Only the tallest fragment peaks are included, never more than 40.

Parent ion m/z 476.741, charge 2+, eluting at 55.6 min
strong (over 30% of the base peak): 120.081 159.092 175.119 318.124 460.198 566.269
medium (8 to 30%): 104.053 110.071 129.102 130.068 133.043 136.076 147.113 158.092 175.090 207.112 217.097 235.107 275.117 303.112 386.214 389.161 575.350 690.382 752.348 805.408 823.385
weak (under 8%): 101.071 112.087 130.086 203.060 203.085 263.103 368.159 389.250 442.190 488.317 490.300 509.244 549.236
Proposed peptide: FDDSVITR (confident)
Chemical formula: C41H65N11O15
Calculated mass: 951.4662 Da
Share of listed intensity explained: 37%
Bonds covered: 6 of 7
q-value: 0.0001
Species: Bombyx mori
Neutral mass: 951.467 Da
Stretches of unproven order: I6-T7
Fragment annotation:
imm. R-NH3: 112.087
imm. F: 120.081
y1-NH3: 158.092
y1: 175.119
a2: 235.107
b2: 263.103
y3: 389.250
y4: 488.317
y5: 575.350
y6: 690.382
y7: 805.408
Apparently also in the isolation window: MAWGYNGR (2+, m/z 477.72): b2 203.085, y4 509.244, y5 566.269, y6 752.348, y7 823.385

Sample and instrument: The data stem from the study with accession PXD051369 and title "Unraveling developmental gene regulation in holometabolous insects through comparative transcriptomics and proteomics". The specimen is from Bombyx mori. The sample: material: whole animal; time: egg, freshly laid (white); stage: egg. Digestion of the proteins employed trypsin. The instrument in this experiment was Orbitrap Exploris 480; ions were fragmented by HCD.